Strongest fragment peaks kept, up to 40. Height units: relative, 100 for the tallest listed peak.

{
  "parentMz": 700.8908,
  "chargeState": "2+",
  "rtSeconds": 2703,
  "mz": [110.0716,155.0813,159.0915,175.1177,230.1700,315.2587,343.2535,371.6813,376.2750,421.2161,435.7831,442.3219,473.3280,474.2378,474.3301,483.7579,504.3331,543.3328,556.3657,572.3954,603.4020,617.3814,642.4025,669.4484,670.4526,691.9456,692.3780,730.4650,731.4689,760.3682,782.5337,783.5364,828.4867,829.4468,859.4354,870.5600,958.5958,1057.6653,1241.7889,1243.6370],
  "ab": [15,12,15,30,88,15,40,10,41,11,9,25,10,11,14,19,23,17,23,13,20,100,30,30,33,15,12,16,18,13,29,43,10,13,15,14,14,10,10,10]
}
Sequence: [TMT6plex]-EDELLHLFR, probability 90%
Mods: a TMT 6/10/11-plex tag on the N-terminus | Molecular formula: C61[13C]4H102N15[15N]O18 | Mass error: +0.6 ppm | Bonds covered: 4 of 8 | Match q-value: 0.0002 | From protein: Phenylacetate--CoA ligase (DQK91_10110, A0A6P1ZHX6) | Residues: 382-390 | Species: Oceanidesulfovibrio marinus | Order not shown by the fragments: E1-D2, E3-L5, L7-F8
Assignments: y1 at 175.1177, b2 at 474.2378, b5 at 829.4468, b6^2 at 483.7579, parent-NH3^2 at 692.3780, immonium H at 110.0716, whole tag at 230.1700
Probable co-eluting peptide: [TMT6plex]-LVNIIPGSK[TMT6plex], charge 2, m/z 699.96; its peaks: y1 at 376.2750, b2 at 442.3219, b3 at 556.3657, y4 at 617.3814, b4 at 669.4484, y5 at 730.4650, b5 at 782.5337

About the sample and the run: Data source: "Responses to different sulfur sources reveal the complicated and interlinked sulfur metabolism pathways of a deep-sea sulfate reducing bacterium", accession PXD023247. The biological source of the sample is Oceanidesulfovibrio marinus. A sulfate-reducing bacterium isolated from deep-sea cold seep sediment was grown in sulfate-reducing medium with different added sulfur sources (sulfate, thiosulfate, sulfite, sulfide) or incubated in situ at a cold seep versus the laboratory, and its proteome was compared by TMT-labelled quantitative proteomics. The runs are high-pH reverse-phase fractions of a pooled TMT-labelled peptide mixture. Sample conditions: run type: fraction series; strain: CS1; material: cells. Proteins were digested with trypsin. How were the spectra acquired? On Q Exactive Plus, using HCD.